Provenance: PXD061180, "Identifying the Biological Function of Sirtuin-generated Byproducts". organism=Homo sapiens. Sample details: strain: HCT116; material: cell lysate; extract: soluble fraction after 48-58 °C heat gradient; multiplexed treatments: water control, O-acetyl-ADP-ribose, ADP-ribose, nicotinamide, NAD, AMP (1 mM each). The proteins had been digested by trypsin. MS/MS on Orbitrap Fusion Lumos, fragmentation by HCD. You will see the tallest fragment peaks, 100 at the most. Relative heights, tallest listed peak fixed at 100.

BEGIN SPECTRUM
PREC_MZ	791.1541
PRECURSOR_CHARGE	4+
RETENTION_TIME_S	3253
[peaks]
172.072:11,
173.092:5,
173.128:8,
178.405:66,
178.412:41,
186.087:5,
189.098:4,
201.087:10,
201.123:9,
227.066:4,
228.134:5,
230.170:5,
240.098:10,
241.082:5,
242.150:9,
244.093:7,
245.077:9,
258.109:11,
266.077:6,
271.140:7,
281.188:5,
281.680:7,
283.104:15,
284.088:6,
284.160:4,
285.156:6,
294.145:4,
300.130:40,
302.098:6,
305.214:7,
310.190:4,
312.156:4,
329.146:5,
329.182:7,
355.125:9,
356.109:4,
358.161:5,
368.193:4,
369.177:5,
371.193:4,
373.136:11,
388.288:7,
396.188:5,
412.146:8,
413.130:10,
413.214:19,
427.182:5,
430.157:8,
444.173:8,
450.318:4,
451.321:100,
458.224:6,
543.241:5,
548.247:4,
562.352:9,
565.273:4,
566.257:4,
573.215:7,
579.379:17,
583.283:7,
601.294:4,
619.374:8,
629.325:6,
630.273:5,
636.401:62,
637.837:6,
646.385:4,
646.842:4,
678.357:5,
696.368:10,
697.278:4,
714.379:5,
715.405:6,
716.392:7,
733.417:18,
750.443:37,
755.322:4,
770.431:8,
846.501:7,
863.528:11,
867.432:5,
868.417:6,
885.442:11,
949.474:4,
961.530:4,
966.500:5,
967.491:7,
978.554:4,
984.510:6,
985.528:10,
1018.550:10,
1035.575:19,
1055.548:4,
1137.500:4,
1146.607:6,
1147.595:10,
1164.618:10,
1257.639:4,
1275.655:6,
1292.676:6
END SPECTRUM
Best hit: NGQLSTINGVAEQDELSLQEGDLNGQK[+304.2071]
Reliability: 0.99
Mods: a TMTpro tag on K27; Molecular formula: C125[13C]7H218N36[15N]2O51; Monoisotopic mass: 3160.5809 Da; Precursor mass error: +2.0 ppm; Intensity explained: 71%; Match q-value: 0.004; From protein: A-kinase anchor protein 12 (AKAP12, Q02952); Measured neutral mass: 3160.587 Da; Order not fixed by the main ion series: N1-G2, S5-T6, N8-G9, E12-L18
Peak identities:
  172.072 b2
  173.092 int(AE-CO)
  173.128 int(LS-CO)
  186.087 int(GQ)
  201.087 int(AE)
  201.123 int(LS)
  227.066 int(DE-H2O)
  228.134 int(IN)
  240.098 int(EQ-H2O)
  242.150 int(QL)
  244.093 int(QD)
  245.077 int(DE)
  258.109 int(EQ)
  271.140 int(NGV)
  281.680 y2-NH3++
  283.104 b3-NH3
  284.088 int(EGD-H2O)
  285.156 int(ING)
  300.130 b3
  302.098 int(EGD)
  305.214 cleaved tag
  310.190 y3-NH3++
  329.146 int(AEQ)
  329.182 int(QLS)
  355.125 int(EQD-H2O)
  358.161 int(DEL)
  371.193 int(LQE)
  373.136 int(EQD)
  396.188 b4-NH3
  413.214 b4
  430.157 int(QEGD)
  444.173 int(AEQD)
  451.321 y1
  458.224 int(SLQE)
  562.352 y2-NH3
  579.379 y2
  583.283 b6-H2O
  601.294 b6
  619.374 y3-NH3
  636.401 y3
  637.837 y9-H2O++
  646.842 y9++
  696.368 b7-H2O
  714.379 b7
  733.417 y4-NH3
  750.443 y4
  846.501 y5-NH3
  863.528 y5
  867.432 b9-H2O
  868.417 b9-NH3
  885.442 b9
  961.530 y6-NH3
  966.500 b10-H2O
  967.491 b10-NH3
  978.554 y6
  984.510 b10
  1018.550 y7-NH3
  1035.575 y7
  1055.548 b11
  1146.607 y8-H2O
  1147.595 y8-NH3
  1164.618 y8
  1275.655 y9-NH3
  1292.676 y9